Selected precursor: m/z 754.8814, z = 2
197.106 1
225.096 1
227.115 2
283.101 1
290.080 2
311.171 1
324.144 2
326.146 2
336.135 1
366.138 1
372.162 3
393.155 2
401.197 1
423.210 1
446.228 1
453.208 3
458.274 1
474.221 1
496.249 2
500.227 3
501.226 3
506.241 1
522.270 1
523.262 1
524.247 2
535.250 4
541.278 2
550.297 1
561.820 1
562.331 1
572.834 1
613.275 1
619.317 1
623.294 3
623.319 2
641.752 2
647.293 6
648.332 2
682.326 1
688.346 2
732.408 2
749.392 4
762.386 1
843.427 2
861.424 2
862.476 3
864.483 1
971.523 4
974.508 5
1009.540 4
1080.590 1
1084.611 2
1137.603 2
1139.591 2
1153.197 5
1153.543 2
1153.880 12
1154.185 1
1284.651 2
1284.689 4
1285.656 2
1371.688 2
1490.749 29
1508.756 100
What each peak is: 535.250 y4, 648.332 y5, 749.392 y6, 862.476 y7, 1009.540 y8, 1080.590 y9, 1137.603 y10, 1284.651 y11, 1371.688 y12, 225.096 b2, 372.162 b3, 500.227 b5, 647.293 b6, 324.144 b6^2, 861.424 b8, 974.508 b9, 843.427 b8-H2O, 623.294 b11-H2O^2, 197.106 a2, 1508.756 p, 1285.656 y11 isotope
Suggested sequence: HSFGAFLTIC[+57.0215]EVK - secure, 99%
PTMs: carbamidomethylation on C10; Formula: C69H105N17O19S; Theoretical neutral mass: 1507.7493 Da; Share of listed intensity explained: 58%; Cleavages seen: 9 of 12; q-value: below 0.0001; From protein: 5-methylcytosine-specific restriction enzyme MRR (CCNA_00658, A0A0H3C4A5); Order not shown by the fragments: C10-K13

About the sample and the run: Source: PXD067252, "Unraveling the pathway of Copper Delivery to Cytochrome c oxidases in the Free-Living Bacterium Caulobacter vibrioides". The sample is from Caulobacter vibrioides NA1000. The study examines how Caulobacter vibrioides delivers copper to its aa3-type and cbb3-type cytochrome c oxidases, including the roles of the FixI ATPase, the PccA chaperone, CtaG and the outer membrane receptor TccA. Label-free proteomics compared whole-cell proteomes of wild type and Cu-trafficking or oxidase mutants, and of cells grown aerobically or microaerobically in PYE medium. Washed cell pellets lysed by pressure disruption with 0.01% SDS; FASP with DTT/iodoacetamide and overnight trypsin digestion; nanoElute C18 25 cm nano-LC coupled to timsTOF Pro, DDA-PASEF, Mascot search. Experimental condition: strain: NA1000; material: whole cells. The digest was prepared with trypsin. Data acquired on timsTOF Pro.